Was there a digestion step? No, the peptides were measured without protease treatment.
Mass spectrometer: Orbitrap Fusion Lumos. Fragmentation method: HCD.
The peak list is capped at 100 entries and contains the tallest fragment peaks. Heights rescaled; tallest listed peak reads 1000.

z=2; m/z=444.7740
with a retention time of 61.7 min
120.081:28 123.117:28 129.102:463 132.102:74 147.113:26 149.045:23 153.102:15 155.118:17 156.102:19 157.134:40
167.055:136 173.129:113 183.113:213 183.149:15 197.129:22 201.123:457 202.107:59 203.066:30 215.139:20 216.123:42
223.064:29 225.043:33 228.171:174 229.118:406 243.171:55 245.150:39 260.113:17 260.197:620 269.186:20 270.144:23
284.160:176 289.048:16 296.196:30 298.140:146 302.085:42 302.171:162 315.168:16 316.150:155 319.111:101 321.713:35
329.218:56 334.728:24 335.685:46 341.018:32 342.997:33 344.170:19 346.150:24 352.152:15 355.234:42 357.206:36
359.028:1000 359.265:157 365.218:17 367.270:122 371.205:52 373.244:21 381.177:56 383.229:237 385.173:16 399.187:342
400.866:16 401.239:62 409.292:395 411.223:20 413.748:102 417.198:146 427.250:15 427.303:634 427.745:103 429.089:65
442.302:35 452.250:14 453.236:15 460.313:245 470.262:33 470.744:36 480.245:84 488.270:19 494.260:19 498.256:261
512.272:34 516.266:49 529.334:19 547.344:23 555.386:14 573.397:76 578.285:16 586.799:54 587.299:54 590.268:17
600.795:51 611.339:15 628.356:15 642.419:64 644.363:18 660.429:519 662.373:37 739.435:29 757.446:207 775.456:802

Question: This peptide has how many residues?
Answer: 8 residues.

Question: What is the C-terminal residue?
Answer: Residue: leucine or isoleucine (L/I).

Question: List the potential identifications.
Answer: IDSLTVKI 99%

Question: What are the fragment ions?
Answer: [(132.10, "y1"), (201.12, "a2"), (229.12, "b2"), (243.17, "y2-NH3"), (260.20, "y2"), (284.16, "SLT-H2O internal"), (298.14, "b3-H2O"), (302.17, "SLT internal"), (316.15, "b3"), (321.71, "y6-H2O^2+"), (329.22, "TVK internal"), (359.27, "y3"), (401.24, "SLTV internal"), (411.22, "b4-H2O"), (417.20, "DSLT internal"), (442.30, "y4-H2O"), (460.31, "y4"), (512.27, "b5-H2O"), (555.39, "y5-H2O"), (573.40, "y5"), (611.34, "b6-H2O"), (642.42, "y6-H2O"), (660.43, "y6"), (739.44, "b7-H2O"), (757.45, "b7"), (775.46, "y7")]

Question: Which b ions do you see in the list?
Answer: b2, b3 and b7.

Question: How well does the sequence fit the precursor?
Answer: Calculation gives m/z 444.7737, hence an error of +0.7 ppm.

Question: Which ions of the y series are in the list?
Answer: y1, y2, y3, y4, y5, y6 and y7.